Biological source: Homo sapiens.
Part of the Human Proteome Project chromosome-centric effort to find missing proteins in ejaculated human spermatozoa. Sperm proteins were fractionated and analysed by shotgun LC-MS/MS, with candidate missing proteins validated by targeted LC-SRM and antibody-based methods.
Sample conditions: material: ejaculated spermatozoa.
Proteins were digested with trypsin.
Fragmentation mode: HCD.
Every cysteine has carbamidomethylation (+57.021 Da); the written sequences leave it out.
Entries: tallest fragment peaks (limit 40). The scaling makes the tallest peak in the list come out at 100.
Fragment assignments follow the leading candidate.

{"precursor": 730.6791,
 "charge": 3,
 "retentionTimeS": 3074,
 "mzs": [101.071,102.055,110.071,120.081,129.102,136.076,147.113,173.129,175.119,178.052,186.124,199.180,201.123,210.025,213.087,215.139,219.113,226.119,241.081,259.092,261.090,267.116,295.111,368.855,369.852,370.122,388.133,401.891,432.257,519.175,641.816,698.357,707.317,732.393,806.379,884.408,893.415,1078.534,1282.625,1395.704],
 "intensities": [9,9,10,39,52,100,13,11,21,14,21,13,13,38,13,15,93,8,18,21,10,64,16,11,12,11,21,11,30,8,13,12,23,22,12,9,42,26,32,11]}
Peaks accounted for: Imm-Y = 136.08; a(2) = 267.12; y(8) = 893.42; Imm-F = 120.08; y(12) = 1282.63; y(4) = 432.26; y(10) = 1078.53; y(6) = 707.32; y(1) = 175.12; GK internal = 186.12; EE internal = 259.09; EEE internal = 388.13; EE-18 internal = 241.08; b(2) = 295.11; SL internal = 201.12; y(12)^2 = 641.82; y(7) = 806.38; y(13)^2 = 698.36; y(13) = 1395.70; EEE-18 internal = 370.12; SL-28 internal = 173.13; ME internal = 261.09; Imm-E = 102.06; MEEE internal = 519.18
First choice: YMEEEILGFGKSVCDSLGR [0.99]
Formula: C94H148N24O32S2
Calculated monoisotopic mass: 2189.0133 Da
Precursor error: +1.0 ppm
Matched intensity: 63%
Neutral mass: 2189.015 Da